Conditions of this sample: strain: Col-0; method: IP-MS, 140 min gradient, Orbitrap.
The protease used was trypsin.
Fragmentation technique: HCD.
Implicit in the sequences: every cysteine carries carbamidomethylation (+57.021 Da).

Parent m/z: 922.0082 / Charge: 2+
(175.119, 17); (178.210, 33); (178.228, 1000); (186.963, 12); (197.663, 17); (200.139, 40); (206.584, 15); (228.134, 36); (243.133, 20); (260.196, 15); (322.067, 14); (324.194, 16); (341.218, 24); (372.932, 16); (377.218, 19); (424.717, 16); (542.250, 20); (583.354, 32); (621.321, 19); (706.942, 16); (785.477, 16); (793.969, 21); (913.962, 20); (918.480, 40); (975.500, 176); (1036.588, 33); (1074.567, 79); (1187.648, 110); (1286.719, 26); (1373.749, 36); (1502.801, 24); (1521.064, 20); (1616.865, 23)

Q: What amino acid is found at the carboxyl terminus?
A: Arginine, i.e. R.

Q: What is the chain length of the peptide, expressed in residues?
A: The peptide has 17 residues.

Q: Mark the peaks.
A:
mz,ion
175.119,y1+ +R
918.480,y8+
975.500,y9+ +G
1074.567,y10+ +V
1187.648,y11+ +L
1286.719,y12+ +V
1373.749,y13+ +S
1502.801,y14+ +E
228.134,b2+ +QV
341.218,b3+ +L
324.194,b3-NH3+
200.139,a2+

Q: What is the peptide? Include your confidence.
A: QVLESVLVGPVNVGNYR (near certain)

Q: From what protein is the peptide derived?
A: Histone chaperone ASF1B (ASF1B, Q9LS09), residues 55 to 71; it is shared, with other genes numbering 1.